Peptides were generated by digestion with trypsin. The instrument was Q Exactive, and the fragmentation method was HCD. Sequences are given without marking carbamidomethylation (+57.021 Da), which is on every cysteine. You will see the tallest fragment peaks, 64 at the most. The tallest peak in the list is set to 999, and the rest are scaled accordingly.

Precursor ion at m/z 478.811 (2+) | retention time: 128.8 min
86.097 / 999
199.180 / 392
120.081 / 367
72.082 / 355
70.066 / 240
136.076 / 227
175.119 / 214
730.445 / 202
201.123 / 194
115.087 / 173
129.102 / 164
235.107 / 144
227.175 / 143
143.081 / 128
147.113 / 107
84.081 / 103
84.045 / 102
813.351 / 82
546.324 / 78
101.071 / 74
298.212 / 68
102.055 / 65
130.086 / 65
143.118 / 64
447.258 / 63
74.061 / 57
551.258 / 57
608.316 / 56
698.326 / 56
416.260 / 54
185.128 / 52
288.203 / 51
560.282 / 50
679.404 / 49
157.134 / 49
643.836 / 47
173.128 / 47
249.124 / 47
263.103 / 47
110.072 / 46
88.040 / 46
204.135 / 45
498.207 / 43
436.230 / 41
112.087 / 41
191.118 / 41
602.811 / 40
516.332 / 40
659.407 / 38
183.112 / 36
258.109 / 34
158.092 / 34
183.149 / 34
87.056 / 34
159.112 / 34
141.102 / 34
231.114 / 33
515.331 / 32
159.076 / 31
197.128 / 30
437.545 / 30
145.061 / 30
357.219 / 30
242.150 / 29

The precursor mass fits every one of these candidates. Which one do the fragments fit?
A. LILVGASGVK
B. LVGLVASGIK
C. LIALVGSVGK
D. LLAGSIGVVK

Candidate C, LIALVGSVGK. For the b and y ions, the match counts are 3 for A, 1 for B, 8 for C and 5 for D.

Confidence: very high
Labelled peaks: 86.097 is imm. L/I; 199.180 is a2+; 72.082 is imm. V; 730.445 is y8+; 129.102 is y1-H2O+; 227.175 is b2+; 147.113 is y1+; 84.081 is imm. K-NH3; 546.324 is y6+; 298.212 is b3+; 130.086 is y1-NH3+; 447.258 is y5+; 185.128 is internal-IA; 157.134 is internal-IA-CO; 204.135 is y2+; 659.407 is y7+; 145.061 is internal-GS